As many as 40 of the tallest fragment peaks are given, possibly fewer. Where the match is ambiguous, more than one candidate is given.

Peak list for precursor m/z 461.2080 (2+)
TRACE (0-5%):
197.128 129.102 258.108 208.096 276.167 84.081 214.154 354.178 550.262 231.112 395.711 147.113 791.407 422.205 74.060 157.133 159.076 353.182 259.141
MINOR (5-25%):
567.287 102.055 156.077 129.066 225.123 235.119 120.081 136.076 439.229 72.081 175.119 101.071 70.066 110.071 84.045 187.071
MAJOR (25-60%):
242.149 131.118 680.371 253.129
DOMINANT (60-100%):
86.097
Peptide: AGEFYTPH
Match confidence: almost certain, 98%
Monoisotopic mass: 920.4028 Da; Error: -1.5 ppm; Intensity explained: 31%; Bond coverage: 5 of 7; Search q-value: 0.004; Source protein: site-specific DNA-methyltransferase (adenine-specific) (R53137_KAKDMLNK_01137, A0ABN9YXN4); Species: Fructobacillus tropaeoli; Observed mass: 920.401 Da; Termini: one end was not made by the enzyme
What each peak is: {"70.066": "P immonium", "74.060": "T immonium", "84.045": "E-H2O immonium", "101.071": "a2", "102.055": "E immonium", "110.071": "H immonium", "120.081": "F immonium", "129.066": "b2", "136.076": "Y immonium", "156.077": "y1", "235.119": "y2-H2O", "253.129": "y2", "258.108": "b3", "354.178": "y3"}

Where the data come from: Source organism: Fructobacillus tropaeoli. Sample conditions: strain: CRL 2034; material: cell-free extract; medium: MRSf; time: 24 h growth; extract: size-exclusion chromatography selenium peak fraction, trypsin digest. The proteins were cleaved with trypsin. Tandem mass spectra were obtained on Q Exactive HF by means of HCD fragmentation.